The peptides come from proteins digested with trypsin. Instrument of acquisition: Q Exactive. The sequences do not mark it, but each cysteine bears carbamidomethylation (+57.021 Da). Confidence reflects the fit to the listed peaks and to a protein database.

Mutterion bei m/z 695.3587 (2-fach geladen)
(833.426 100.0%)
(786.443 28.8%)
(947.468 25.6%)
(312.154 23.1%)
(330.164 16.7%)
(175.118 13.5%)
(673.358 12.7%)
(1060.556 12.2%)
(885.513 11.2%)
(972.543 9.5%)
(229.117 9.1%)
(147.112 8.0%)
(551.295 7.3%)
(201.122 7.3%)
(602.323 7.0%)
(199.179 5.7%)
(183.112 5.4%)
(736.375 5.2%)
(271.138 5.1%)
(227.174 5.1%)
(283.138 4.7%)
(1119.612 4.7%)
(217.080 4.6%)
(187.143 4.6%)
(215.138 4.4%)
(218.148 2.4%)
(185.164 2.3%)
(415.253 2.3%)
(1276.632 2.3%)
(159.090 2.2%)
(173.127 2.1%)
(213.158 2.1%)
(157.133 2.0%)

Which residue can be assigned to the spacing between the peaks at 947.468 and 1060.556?
Between the peaks lies a gap of 113.088, matching leucine or isoleucine (L/I), for which the residue mass is 113.084.

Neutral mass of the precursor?
M = (m/z − 1.00728) × 2 = 1388.703 Da.

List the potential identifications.
LDTINPGQWFAK, 90%

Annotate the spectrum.
147.112 y1+, 159.090 imm. W, 187.143 int(TI-CO), 201.122 a2+, 215.138 int(TI), 217.080 int(DT), 218.148 y2+, 229.117 b2+, 283.138 int(PGQ), 312.154 b3-H2O+, 330.164 b3+, 551.295 y4+, 736.375 y6+, 833.426 y7+, 947.468 y8+, 1060.556 y9+, 1276.632 y11+

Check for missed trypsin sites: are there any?
None.

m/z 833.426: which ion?
Identity of m/z 833.426: y7+ - the last 7 residues (PGQWFAK), charge 1+.

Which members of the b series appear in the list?
b2 and b3.